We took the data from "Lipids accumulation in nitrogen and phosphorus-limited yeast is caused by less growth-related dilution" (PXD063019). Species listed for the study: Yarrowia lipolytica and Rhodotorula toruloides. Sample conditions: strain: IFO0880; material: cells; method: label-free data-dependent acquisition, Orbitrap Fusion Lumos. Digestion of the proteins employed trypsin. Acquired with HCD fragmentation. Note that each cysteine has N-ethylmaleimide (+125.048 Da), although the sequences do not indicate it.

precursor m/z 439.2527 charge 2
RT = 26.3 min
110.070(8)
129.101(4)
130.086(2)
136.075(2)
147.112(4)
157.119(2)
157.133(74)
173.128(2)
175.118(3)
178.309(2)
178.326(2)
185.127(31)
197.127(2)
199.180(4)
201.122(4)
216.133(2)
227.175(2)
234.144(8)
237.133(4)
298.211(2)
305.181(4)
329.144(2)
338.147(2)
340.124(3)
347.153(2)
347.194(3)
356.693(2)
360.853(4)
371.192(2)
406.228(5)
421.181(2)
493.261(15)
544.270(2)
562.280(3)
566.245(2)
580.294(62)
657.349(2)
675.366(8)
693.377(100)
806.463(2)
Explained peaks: 147.112 is y1; 234.144 is y2; 305.181 is y3; 406.228 is y4; 493.261 is y5; 580.294 is y6; 693.377 is y7; 347.194 is y7 2+; 806.463 is y8; 185.127 is b2; 298.211 is b3; 129.101 is y1-H2O; 130.086 is y1-NH3; 216.133 is y2-H2O; 562.280 is y6-H2O; 675.366 is y7-H2O; 157.133 is a2; 173.128 is int(LS-CO); 199.180 is int(LL-CO); 201.122 is int(LS); 227.175 is int(LL); 347.153 is int(SSTA)
Possible peptides:
  ALLSSTASK: 0.99
Cleavages seen: 8 of 8
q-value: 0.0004
Measured neutral mass: 876.491 Da
Order not fixed by the main ion series: none